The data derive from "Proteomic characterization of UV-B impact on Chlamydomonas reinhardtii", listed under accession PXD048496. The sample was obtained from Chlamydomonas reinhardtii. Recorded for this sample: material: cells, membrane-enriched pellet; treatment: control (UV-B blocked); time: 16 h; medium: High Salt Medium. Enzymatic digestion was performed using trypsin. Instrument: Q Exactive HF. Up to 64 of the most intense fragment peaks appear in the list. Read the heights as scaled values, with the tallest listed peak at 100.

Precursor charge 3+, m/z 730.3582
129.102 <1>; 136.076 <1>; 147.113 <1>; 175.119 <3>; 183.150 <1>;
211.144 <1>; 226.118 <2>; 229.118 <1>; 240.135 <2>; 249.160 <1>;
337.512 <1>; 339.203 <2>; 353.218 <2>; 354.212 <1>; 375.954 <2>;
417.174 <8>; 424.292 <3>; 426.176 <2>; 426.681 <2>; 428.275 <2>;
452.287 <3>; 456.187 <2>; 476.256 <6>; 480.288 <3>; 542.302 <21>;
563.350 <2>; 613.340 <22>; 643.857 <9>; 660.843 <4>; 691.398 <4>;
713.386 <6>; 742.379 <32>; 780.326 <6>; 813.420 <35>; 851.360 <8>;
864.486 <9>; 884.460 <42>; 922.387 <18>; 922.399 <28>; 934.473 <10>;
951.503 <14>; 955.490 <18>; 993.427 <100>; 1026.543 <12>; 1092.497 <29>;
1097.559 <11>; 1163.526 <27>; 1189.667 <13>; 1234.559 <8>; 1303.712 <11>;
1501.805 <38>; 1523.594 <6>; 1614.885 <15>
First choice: (fo)-HPESEATAAAVAAAAAEAPAAGAR
Probability correct: 55%
Other candidates: HPESEAT(fo)AAAVAAAAAEAPAAGAR, probability 5%
Observed mass: 2188.053 Da
Peak labels for the leading candidate: 175.12 (y(1)); 542.30 (y(6)); 613.34 (y(7)); 742.38 (y(8)); 813.42 (y(9)); 884.46 (y(10)); 955.49 (y(11)); 1026.54 (y(12)); 1097.56 (y(13)); 780.33 (b(7)); 851.36 (b(8)); 426.18 (b(8) 2+); 922.39 (b(9)); 993.43 (b(10)); 1092.50 (b(11)); 1163.53 (b(12)); 1234.56 (b(13)); 660.84 (y(16)-H2O 2+); 417.17 (b(8)-H2O 2+); 240.14 (internal APA); 426.68 (b(8) 2+ isotope)